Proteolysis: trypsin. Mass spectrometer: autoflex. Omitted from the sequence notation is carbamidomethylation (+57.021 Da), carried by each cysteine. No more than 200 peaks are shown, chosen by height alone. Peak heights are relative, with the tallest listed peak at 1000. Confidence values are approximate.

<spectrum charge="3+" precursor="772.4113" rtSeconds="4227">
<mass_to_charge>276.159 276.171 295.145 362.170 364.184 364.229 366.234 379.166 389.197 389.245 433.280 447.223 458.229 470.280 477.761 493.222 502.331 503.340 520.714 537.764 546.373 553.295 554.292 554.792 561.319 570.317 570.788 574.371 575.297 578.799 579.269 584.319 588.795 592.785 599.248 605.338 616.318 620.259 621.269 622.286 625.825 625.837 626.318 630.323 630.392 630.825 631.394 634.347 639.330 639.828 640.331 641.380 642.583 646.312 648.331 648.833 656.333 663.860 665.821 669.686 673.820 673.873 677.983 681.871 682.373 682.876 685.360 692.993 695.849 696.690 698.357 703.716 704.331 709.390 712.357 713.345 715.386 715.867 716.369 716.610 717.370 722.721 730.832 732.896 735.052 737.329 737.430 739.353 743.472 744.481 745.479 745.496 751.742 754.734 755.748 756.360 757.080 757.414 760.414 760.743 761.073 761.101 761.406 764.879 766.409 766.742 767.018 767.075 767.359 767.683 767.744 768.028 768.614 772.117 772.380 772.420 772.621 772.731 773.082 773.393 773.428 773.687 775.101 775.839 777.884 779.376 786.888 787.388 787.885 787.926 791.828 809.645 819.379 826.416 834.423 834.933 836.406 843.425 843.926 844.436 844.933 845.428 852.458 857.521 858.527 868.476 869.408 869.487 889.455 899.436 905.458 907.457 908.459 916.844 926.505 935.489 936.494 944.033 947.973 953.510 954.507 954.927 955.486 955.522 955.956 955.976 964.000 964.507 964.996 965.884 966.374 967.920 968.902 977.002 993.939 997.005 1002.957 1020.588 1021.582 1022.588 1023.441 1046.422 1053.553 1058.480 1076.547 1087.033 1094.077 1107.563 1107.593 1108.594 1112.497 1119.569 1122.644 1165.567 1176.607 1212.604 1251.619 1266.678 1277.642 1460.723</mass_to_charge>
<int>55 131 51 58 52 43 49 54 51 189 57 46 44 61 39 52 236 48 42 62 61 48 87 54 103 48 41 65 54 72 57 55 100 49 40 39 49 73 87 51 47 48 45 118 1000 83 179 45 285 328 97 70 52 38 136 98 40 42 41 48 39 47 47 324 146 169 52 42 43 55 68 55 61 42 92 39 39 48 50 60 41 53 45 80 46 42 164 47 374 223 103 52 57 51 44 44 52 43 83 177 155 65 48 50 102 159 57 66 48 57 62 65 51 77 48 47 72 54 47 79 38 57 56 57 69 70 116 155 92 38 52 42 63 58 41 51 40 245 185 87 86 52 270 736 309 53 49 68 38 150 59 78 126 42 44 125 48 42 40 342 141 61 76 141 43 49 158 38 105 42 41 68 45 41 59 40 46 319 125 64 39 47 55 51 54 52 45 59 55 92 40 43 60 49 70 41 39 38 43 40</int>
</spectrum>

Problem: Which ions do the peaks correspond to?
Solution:
m/z 276.171: y2
m/z 389.245: y3
m/z 502.331: y4
m/z 546.373: a5
m/z 554.292: b10++
m/z 554.792: b10++ isotope
m/z 561.319: y9++
m/z 574.371: b5
m/z 588.795: b11-H2O++
m/z 630.392: y5
m/z 631.394: y5 isotope
m/z 639.330: b12-H2O++
m/z 639.828: b12-H2O++ isotope
m/z 640.331: b12-H2O++ 2nd isotope
m/z 648.331: b12++
m/z 648.833: b12++ isotope
m/z 681.871: y12++
m/z 682.373: y12++ isotope
m/z 682.876: y12++ 2nd isotope
m/z 737.430: b6
m/z 743.472: y6
m/z 744.481: y6 isotope
m/z 745.479: y6 2nd isotope
m/z 766.409: precursor-H2O+++
m/z 766.742: precursor-NH3+++
m/z 767.075: precursor-NH3+++ isotope
m/z 772.420: precursor+++
m/z 777.884: b14-H2O++
m/z 786.888: b14++
m/z 787.388: b14++ isotope
m/z 787.885: b14++ 2nd isotope
m/z 834.423: b15-H2O++
m/z 834.933: b15-NH3++
m/z 843.425: b15++
m/z 843.926: b15++ isotope
m/z 852.458: b7
m/z 857.521: y7
m/z 858.527: y7 isotope
m/z 907.457: b16++
m/z 935.489: b8-H2O
m/z 936.494: b8-H2O isotope
m/z 953.510: b8
m/z 954.507: b8 isotope
m/z 955.486: b17-NH3++
m/z 964.000: b17++
m/z 964.507: b17++ isotope
m/z 1020.588: y8
m/z 1107.593: b10
m/z 1176.607: b11-H2O
m/z 1277.642: b12-H2O

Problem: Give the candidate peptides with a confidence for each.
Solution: LPLHLYDTPGSTYNLQILTR
Assignment confidence: 0.99

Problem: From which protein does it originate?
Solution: E3 ubiquitin-protein ligase HECTD1 (HECTD1, Q9ULT8), residues 978 to 997.